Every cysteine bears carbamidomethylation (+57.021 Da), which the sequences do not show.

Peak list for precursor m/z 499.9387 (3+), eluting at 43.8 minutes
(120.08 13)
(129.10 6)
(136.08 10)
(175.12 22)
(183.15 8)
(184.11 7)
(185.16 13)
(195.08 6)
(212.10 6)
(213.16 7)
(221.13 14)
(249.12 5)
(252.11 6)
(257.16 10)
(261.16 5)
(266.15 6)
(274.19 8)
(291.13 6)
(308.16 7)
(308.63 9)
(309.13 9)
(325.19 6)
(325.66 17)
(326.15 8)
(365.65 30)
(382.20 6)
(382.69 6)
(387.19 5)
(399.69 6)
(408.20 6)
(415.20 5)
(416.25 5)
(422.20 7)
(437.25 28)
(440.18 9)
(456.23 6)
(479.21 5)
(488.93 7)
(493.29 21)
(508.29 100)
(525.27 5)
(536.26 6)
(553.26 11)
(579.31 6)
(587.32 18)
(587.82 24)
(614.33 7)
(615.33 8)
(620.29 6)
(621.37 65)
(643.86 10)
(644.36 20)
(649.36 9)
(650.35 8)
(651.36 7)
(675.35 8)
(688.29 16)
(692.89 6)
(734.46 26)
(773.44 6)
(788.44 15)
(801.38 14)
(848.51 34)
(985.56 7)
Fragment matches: y1 +R at 175.12; y2 +V at 274.19; y3 +Y at 437.25; y4 +A at 508.29; y5 +L at 621.37; y6 +L at 734.46; y7 +N at 848.51; y8 +H at 985.56; y8²⁺ at 493.29; y10²⁺ +GM at 587.32; y11²⁺ +L at 643.86; b2 +NP at 212.10; b3 +L at 325.19; b4 +G at 382.20; b6²⁺ +MH at 325.66; b7²⁺ +N at 382.69; y2-NH3 at 257.16; y7-NH3²⁺ at 416.25; b2-NH3 at 195.08; b3-NH3 at 308.16; a2 at 184.11; int HN at 252.11; int GMHN at 440.18; imm Y at 136.08; y10²⁺ iso1 at 587.82
Sequence: NPLGMHNLLAYVR
Match confidence: 0.99
PTMs: none | Matched intensity: 58% | Bonds covered: 11 of 12 | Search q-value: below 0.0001 | Organism: Mus musculus | Order not fixed by the main ion series: N1-P2

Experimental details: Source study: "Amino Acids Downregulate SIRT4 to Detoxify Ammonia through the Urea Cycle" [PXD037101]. organism=Mus musculus. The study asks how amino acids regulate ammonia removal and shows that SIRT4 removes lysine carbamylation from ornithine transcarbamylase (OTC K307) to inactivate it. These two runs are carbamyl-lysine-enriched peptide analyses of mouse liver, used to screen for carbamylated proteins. Sample conditions: material: liver; extract: carbamyl-lysine peptide immunoenrichment. The digest was prepared with trypsin. Instrument and fragmentation method: Orbitrap Fusion Lumos, HCD.